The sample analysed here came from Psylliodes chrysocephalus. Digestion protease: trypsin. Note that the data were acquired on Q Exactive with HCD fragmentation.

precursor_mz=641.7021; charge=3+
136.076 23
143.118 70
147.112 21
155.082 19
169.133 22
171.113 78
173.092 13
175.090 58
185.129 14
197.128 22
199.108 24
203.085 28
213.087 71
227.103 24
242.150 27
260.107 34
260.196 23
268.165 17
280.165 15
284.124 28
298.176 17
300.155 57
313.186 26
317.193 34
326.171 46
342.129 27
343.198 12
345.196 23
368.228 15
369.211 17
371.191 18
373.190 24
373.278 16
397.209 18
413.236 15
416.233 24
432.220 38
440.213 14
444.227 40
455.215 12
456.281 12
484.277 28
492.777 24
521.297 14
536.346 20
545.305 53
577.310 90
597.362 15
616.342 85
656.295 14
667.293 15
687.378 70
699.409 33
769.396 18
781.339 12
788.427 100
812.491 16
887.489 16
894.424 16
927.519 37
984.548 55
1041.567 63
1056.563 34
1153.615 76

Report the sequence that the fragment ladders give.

Neutral mass 1922.084 Da (precursor m/z 641.7021, 3+).

Reading the y ions from the C-terminus, with water plus a proton (19.018) as the start:
y 317.193: +298.175 = residues not identified by this step
y 432.220: +115.027 = D
y 545.305: +113.085 = L/I
y 616.342: +71.037 = A
y 687.378: +71.036 = A
y 788.427: +101.049 = T
y 887.489: +99.062 = V
y 984.548: +97.059 = P
y 1041.567: +57.019 = G
What remains between the final y ion and the whole peptide (MH+)? 881.52 = residues not identified by this step

b series | from N-terminus | start H+ (1.007):
b2 171.113: +170.106 = tentatively A + V, or G + L/I, order unknown
b3 300.155: +129.042 = E
b4 413.236: +113.081 = L/I
b5 484.277: +71.041 = A
b6 597.362: +113.085 = L/I

Joining the ladders at b 597.362 and y 1041.567: 285.17 = residues not identified by this step

Putting the steps together: <170.106>ELAL<285.17>GPVTAALD<298.175>. This is not a full sequence. Each L may be isoleucine.

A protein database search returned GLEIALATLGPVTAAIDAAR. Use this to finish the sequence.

170.106 = GL (calculated 170.106)
285.17 = ATL (calculated 285.169)
298.175 = AAR (calculated 298.175)
Calculated mass 1922.084 Da; observed 1922.084 Da.

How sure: very high
Assignments:
y8: 788.427
y6: 616.342
b2: 171.113
y7: 687.378
a2: 143.118
y11: 1041.567
b3: 300.155
y10: 984.548
y5: 545.305
y4: 432.220
y3: 317.193
b5: 484.277
y10^2+: 492.777
int(PV): 197.128
int(PV-CO): 169.133
int(GP): 155.082
int(AAID): 371.191
int(TLGP): 369.211
int(LGP): 268.165
int(PVT): 298.176
y9: 887.489
b6: 597.362
b4: 413.236
int(PVT-H2O): 280.165
int(IA): 185.129
int(AT): 173.092
int(ATLG): 343.198
a5: 456.281